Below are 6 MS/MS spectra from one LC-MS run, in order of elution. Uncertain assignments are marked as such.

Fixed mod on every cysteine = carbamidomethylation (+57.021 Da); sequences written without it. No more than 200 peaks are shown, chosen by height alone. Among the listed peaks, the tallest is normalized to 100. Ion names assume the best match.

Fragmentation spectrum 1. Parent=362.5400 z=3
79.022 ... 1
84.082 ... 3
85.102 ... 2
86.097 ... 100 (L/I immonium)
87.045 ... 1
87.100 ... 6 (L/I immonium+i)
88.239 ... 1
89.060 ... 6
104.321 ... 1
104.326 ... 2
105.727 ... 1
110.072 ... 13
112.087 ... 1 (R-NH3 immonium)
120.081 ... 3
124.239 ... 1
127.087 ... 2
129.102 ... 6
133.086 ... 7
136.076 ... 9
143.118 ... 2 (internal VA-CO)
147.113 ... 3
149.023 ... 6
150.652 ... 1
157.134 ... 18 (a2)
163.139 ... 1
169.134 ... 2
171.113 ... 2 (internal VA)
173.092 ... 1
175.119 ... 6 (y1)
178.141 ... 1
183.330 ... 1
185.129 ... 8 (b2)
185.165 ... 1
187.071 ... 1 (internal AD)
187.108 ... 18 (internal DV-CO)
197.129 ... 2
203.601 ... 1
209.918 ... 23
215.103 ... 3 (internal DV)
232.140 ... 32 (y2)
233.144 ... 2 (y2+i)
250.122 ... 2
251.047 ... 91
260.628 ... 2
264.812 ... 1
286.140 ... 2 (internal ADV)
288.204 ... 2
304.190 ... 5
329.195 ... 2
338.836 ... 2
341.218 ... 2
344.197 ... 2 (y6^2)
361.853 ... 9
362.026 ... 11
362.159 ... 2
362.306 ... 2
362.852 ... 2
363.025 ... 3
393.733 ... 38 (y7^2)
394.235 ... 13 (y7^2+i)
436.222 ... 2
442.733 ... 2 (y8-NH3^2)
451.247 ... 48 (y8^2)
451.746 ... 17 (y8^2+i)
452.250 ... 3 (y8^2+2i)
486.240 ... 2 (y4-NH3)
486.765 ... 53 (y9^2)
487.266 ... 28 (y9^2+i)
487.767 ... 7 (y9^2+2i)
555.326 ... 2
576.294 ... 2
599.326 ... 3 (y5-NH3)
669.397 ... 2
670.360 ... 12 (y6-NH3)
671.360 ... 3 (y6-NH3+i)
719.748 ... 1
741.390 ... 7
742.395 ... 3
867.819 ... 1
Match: LADVALRDGR
Match confidence: fairly high, 95%
Close rivals: nothing close
Molecular formula: C45H80N16O15; Mass error: -0.7 ppm; Protein match: D-aminoacylase (H16_B1209, Q0K1X5)

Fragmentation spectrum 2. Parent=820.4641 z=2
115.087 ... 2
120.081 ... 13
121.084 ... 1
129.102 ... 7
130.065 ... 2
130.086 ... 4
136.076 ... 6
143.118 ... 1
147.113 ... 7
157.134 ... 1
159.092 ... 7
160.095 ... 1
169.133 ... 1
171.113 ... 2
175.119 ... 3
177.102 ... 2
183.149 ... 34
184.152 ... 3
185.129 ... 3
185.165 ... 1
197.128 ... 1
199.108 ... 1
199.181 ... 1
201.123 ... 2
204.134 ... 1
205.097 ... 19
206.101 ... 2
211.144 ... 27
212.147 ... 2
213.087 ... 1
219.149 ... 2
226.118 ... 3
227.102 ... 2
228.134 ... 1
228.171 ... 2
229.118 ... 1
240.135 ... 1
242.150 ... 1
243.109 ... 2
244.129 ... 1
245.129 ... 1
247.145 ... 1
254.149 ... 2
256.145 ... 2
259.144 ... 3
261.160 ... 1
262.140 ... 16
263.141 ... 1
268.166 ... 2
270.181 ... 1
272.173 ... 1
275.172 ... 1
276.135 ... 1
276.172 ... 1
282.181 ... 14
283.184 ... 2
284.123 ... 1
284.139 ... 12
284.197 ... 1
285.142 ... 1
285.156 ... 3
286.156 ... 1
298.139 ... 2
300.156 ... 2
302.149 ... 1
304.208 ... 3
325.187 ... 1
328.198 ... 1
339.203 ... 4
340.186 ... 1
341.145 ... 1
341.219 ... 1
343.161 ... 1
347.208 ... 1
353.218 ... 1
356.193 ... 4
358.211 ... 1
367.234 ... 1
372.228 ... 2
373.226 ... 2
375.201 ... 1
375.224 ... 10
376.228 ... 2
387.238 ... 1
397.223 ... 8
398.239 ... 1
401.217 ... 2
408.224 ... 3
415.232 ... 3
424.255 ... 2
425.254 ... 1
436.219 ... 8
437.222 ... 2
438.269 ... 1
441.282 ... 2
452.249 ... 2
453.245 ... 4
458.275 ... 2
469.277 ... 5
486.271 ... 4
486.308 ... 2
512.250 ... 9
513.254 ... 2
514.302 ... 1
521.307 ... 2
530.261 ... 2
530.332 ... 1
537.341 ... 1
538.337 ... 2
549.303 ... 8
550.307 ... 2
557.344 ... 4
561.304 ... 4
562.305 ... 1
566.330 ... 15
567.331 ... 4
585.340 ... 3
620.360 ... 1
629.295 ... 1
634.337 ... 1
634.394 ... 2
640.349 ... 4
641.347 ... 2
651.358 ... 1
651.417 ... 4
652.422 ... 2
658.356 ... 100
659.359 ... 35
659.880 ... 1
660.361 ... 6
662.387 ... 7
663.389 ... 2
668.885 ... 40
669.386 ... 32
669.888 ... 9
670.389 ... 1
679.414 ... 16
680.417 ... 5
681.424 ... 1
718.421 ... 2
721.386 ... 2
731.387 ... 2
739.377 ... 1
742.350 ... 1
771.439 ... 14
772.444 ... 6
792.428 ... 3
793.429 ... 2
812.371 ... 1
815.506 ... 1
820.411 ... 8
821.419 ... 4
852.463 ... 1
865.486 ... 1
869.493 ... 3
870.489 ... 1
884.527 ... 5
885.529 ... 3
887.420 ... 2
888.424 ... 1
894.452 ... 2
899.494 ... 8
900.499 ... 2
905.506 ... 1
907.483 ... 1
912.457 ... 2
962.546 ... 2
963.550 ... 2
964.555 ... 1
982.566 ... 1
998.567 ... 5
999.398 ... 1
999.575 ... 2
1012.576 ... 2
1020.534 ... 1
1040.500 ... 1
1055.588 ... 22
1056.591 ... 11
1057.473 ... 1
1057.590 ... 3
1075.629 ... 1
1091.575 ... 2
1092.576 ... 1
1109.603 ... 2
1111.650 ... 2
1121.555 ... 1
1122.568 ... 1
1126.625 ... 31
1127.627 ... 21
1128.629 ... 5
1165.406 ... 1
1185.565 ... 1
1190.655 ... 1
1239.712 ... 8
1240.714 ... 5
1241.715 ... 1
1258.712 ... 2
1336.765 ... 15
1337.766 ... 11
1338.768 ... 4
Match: unassigned
Some peaks fit a peptide that may have been co-isolated: VGLLFVIPGINETIR, 2+, precursor 820.99. Ions: y1 175.119, b3 270.181, b5 530.332, y8 899.494, y9 1012.576, y10 1111.650, y11 1258.712

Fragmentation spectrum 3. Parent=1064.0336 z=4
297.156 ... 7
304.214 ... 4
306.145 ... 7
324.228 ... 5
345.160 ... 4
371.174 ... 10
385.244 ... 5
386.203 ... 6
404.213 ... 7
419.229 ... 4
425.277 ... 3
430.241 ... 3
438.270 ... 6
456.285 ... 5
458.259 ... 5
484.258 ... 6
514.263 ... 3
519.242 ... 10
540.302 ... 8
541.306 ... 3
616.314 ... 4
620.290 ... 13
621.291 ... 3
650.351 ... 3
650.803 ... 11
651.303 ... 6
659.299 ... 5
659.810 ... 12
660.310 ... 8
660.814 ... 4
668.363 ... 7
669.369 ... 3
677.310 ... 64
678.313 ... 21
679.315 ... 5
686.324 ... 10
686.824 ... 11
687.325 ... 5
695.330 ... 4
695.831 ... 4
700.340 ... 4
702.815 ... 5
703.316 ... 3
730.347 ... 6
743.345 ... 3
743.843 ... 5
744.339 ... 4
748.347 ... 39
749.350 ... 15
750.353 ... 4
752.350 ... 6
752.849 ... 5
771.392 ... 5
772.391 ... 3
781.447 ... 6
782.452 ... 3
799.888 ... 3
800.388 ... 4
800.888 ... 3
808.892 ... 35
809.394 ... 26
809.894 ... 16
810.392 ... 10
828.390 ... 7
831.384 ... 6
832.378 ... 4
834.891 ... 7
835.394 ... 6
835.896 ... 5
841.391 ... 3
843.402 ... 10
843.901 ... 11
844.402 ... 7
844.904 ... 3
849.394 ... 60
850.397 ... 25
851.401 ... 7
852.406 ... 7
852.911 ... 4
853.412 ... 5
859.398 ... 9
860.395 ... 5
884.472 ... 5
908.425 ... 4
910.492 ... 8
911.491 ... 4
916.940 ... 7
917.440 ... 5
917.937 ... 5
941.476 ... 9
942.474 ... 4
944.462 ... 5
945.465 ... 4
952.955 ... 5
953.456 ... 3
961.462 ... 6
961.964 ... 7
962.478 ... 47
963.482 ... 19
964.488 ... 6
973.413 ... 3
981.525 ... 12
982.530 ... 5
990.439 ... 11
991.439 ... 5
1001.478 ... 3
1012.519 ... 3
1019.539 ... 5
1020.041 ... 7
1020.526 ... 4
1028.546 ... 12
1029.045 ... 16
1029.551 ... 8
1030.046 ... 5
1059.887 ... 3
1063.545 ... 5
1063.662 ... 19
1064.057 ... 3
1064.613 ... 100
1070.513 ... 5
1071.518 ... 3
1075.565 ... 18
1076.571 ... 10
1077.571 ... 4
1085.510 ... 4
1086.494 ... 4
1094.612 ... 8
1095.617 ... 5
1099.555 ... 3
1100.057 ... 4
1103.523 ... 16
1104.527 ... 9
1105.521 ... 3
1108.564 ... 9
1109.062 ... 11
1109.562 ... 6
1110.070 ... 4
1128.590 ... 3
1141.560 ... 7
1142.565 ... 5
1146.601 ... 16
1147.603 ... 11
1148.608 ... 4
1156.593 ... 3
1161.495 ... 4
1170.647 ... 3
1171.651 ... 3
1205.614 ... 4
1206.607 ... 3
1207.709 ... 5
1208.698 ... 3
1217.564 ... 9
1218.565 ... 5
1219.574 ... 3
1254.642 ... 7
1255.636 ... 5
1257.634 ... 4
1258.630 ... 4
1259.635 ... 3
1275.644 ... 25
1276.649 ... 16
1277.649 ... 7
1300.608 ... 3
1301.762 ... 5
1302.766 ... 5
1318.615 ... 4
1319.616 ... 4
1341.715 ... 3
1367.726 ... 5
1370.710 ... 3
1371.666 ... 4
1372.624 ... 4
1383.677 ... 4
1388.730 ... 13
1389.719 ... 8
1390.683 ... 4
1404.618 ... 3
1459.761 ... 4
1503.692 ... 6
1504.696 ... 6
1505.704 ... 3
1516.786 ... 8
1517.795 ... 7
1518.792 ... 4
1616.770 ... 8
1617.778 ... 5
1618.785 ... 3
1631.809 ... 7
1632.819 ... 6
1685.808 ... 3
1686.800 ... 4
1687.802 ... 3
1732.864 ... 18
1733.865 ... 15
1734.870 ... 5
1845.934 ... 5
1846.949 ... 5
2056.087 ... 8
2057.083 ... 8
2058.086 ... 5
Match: unidentified

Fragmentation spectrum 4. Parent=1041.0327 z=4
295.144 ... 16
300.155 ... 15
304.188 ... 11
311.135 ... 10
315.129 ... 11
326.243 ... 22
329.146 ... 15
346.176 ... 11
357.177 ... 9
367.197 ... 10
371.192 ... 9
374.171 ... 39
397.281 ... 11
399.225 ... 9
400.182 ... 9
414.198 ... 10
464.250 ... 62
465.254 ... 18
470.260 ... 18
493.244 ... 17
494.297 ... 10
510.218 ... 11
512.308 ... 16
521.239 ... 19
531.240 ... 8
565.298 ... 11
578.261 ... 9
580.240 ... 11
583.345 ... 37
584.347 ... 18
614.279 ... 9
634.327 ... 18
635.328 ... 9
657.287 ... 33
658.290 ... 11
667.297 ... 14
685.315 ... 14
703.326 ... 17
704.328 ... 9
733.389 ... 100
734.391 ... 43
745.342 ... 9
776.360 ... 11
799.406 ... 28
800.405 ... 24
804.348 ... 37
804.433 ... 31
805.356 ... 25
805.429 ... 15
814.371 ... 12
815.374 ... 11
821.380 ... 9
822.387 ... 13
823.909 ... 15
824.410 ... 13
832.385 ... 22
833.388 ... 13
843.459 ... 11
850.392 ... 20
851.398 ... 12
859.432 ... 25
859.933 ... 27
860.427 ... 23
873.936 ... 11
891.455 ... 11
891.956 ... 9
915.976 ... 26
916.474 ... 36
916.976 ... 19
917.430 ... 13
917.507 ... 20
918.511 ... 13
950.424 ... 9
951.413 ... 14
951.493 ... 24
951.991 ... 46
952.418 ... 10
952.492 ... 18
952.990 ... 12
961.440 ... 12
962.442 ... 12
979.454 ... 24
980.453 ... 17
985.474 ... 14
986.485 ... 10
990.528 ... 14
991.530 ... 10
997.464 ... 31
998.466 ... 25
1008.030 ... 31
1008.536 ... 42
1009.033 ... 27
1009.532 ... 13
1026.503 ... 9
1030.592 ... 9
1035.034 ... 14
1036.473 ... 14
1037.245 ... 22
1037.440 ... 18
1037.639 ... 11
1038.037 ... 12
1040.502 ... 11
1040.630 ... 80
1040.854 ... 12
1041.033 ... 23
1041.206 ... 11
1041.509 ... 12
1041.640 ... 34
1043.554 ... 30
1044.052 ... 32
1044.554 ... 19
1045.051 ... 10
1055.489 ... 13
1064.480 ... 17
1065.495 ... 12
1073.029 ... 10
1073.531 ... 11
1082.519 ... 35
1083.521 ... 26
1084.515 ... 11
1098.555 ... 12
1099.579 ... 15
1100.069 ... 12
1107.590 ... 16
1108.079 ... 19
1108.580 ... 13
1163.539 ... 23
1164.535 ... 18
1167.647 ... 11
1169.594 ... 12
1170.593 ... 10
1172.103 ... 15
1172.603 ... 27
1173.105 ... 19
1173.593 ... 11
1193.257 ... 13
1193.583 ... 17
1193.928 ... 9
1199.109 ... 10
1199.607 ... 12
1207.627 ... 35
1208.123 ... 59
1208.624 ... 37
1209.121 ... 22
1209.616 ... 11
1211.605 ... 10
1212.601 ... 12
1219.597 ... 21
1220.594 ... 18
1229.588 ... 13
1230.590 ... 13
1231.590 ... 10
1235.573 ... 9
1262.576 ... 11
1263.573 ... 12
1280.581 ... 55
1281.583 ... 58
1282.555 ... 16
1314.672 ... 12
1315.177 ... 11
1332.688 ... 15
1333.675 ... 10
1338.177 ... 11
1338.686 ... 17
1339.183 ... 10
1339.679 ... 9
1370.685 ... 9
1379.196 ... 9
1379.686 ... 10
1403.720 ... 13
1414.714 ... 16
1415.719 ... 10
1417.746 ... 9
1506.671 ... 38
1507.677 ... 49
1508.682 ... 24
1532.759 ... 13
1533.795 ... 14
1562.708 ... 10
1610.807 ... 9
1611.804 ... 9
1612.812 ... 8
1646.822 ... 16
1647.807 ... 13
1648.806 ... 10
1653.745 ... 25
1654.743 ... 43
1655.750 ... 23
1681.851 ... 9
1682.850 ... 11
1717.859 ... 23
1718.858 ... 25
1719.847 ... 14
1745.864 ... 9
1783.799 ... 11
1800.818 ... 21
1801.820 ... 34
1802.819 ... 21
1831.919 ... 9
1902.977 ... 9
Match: unassigned

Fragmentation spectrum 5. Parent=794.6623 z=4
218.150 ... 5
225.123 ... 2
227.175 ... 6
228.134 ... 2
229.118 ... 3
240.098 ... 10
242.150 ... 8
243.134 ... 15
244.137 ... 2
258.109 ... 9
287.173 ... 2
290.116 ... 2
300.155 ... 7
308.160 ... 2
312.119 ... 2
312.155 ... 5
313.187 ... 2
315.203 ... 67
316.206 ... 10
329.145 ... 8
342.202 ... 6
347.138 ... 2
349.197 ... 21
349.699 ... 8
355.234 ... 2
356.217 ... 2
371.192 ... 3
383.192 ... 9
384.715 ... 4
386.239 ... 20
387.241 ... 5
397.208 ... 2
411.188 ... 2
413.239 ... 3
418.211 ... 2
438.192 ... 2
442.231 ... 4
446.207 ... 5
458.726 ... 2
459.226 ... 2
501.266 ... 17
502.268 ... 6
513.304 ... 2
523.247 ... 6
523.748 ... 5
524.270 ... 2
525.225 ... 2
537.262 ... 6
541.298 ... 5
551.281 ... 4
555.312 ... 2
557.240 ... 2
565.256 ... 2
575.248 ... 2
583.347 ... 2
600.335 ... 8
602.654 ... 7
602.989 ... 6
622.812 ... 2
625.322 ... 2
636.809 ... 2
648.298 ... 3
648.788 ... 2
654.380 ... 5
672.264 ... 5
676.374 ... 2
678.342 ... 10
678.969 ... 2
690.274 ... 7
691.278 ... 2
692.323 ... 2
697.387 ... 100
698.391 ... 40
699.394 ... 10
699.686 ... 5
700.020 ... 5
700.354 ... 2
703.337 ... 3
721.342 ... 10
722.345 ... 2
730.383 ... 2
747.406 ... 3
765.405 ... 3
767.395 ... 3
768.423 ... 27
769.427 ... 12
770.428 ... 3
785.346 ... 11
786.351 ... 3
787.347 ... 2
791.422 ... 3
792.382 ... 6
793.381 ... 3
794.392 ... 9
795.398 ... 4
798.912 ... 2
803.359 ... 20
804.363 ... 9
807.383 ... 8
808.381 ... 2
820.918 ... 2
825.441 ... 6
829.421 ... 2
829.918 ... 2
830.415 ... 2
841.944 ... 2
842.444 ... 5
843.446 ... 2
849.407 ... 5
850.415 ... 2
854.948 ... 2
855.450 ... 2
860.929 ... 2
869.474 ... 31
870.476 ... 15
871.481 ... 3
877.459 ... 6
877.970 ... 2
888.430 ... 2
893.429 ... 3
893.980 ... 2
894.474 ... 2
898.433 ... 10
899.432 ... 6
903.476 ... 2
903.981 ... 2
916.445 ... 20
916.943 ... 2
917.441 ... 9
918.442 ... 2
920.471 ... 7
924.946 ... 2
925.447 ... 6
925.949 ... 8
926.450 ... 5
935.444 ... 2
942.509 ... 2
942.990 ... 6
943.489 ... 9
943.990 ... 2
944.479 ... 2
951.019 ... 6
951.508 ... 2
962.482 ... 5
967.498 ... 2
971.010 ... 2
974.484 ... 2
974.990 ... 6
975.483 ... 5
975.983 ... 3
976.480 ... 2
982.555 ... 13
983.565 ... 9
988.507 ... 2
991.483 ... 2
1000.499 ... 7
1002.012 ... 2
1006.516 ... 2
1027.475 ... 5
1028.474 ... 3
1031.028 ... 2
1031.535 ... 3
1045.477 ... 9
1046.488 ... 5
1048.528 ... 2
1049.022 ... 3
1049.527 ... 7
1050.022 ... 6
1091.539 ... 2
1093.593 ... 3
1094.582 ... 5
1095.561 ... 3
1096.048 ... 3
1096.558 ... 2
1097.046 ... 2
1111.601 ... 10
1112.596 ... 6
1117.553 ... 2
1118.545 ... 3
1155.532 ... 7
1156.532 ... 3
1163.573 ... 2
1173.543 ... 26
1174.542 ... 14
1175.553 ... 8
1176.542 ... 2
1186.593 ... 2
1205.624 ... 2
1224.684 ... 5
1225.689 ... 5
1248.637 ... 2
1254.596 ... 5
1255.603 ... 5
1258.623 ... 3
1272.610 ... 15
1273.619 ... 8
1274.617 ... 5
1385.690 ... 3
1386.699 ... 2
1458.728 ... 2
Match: no peptide assigned

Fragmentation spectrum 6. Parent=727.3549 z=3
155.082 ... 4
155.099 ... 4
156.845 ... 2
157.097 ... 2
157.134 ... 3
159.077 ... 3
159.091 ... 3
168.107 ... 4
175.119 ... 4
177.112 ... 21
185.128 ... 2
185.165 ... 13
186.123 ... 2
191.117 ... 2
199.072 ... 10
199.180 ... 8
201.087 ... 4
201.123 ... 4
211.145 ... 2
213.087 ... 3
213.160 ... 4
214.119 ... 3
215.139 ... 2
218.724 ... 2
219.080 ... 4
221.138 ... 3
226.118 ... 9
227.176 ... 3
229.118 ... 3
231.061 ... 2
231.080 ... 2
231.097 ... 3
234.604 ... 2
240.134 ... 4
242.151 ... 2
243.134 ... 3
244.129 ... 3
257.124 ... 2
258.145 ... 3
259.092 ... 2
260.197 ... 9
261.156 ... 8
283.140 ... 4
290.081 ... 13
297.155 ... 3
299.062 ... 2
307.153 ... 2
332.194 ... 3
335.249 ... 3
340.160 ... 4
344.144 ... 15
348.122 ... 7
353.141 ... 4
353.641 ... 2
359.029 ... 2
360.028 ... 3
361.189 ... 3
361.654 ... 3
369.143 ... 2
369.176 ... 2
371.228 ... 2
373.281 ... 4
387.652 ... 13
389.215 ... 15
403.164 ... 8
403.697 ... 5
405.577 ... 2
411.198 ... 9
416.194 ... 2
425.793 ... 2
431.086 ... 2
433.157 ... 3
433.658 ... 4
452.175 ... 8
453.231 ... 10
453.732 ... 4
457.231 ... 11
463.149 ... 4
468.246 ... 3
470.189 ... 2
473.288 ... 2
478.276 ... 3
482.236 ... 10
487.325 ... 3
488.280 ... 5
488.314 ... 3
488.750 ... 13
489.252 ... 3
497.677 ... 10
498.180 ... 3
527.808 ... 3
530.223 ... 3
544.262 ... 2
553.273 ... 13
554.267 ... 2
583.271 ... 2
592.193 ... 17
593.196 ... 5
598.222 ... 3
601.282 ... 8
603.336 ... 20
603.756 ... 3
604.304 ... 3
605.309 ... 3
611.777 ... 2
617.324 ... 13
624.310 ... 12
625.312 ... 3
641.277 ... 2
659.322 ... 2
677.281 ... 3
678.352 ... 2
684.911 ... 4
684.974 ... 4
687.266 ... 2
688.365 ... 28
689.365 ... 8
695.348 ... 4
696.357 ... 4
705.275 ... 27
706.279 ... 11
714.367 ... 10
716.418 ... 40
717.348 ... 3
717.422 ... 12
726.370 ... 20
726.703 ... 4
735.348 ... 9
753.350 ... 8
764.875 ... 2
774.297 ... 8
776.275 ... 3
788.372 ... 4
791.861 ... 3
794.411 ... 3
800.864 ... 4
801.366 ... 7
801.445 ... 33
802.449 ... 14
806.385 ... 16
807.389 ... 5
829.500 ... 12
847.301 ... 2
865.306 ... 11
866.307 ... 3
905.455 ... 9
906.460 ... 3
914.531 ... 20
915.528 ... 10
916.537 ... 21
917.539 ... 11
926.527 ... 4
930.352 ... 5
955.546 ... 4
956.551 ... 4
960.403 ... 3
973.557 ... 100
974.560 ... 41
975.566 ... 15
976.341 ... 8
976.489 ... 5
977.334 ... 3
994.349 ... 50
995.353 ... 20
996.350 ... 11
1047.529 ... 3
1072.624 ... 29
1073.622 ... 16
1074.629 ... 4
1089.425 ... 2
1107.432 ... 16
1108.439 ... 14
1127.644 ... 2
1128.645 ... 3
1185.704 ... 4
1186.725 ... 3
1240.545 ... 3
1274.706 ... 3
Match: none found
Some peaks fit a peptide that may have been co-isolated: M(ox)AEDELCELVGSLLDDILK, 3+, precursor 727.02. Ions: b2 219.080, y2 260.197, b3 348.122, y3 373.281, b4 463.149, b5 592.193, y5 603.336, b6 705.275, y6 716.418, y7 829.500, b7 865.306, y8 916.537, y9 973.557, b8 994.349, y10 1072.624, b9 1107.432, y11 1185.704

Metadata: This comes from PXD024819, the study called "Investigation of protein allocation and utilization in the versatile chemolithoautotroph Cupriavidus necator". organism=Cupriavidus necator H16. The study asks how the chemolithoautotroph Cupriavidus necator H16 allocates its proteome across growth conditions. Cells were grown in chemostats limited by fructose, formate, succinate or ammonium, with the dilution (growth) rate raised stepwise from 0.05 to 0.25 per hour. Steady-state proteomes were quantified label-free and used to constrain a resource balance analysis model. Protease used: trypsin. Recorded with HCD fragmentation (instrument: Q Exactive HF).